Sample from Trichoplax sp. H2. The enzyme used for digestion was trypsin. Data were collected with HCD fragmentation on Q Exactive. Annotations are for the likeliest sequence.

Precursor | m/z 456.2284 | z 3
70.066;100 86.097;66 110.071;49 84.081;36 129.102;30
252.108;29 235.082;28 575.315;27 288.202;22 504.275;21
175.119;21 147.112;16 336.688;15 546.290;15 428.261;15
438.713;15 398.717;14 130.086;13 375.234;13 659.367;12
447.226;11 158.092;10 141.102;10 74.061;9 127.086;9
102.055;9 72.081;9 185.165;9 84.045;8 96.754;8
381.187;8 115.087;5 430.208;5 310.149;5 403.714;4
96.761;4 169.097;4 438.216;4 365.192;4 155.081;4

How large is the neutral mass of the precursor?
Computed: 1365.663 Da. Method: (m/z − 1.00728) × 3.

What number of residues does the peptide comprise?
The peptide has 14 residues.

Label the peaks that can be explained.
70.066 immonium P, 86.097 immonium L/I, 110.071 immonium H, 575.315 y5, 288.202 y2, 504.275 y4, 175.119 y1, 336.688 y6²⁺, 375.234 y3, 158.092 y1-NH3, 141.102 internal PA-CO, 74.061 a1, 102.055 immonium E, 84.045 immonium E-H2O, 381.187 b4, 310.149 b3, 169.097 internal PA, 438.216 b5, 365.192 y7²⁺, 155.081 b2-H2O

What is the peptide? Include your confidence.
TAHAGEAGPAESIR (confidence 99%)

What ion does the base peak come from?
The annotation at m/z 70.066 is immonium P, which stands for the immonium ion of proline.

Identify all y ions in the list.
y1, y2, y3, y4, y5, y6 and y7.

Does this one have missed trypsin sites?
There are none.

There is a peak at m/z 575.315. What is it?
Identity of m/z 575.315: y5 - the last 5 residues (AESIR), charge 1+.